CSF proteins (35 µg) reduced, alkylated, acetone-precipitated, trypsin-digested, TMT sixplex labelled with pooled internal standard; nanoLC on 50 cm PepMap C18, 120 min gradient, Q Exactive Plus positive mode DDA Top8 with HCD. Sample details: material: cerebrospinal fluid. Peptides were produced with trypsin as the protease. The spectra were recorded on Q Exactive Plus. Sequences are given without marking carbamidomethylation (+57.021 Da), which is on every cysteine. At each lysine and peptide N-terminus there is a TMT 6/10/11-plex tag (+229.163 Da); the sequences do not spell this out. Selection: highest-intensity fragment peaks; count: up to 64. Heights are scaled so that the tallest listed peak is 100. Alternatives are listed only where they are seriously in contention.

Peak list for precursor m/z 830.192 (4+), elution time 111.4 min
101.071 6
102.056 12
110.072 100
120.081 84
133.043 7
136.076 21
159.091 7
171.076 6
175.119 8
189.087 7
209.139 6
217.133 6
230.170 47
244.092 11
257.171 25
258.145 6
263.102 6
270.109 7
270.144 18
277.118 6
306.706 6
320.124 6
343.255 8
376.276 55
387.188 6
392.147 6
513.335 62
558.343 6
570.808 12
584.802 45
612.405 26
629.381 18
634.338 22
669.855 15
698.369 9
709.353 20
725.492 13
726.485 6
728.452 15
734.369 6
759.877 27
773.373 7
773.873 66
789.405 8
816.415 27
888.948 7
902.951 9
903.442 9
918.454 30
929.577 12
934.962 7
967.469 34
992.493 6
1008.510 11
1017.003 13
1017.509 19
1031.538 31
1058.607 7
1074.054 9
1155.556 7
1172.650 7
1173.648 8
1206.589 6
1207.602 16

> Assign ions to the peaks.
imm. Q 101.071
imm. E 102.056
imm. H 110.072
imm. F 120.081
imm. C(cam) 133.043
intact tag 230.170
NE internal 244.092
y2^2+ 257.171
FD internal 263.102
FE internal 277.118
y3^2+ 306.706
GFD internal 320.124
b1 343.255
y1 376.276
DFE internal 392.147
y2 513.335
b3 558.343
b8^2+ 584.802
y3 612.405
b4 629.381
b9^2+ 634.338
b10^2+ 669.855
b11^2+ 698.369
y4 725.492
b5 789.405
b14^2+ 902.951
b6 918.454
y6 929.577
b15^2+ 967.469
y24^3+ 992.493
b16^2+ 1017.003
b16^2+ iso1 1017.509
b7 1031.538
y8 1172.650
y8 iso1 1173.648

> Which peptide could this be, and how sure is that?
ISQACELHVAGFDFEVLNEGFLVHK [near certain]

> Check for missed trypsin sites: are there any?
No missed sites.

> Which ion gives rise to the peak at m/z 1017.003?
m/z 1017.003 is labelled b16^2+, which refers to the first 16 residues (ISQACELHVAGFDFEV), charge 2+.

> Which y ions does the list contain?
y1, y2, y3, y4, y6, y8 and y24.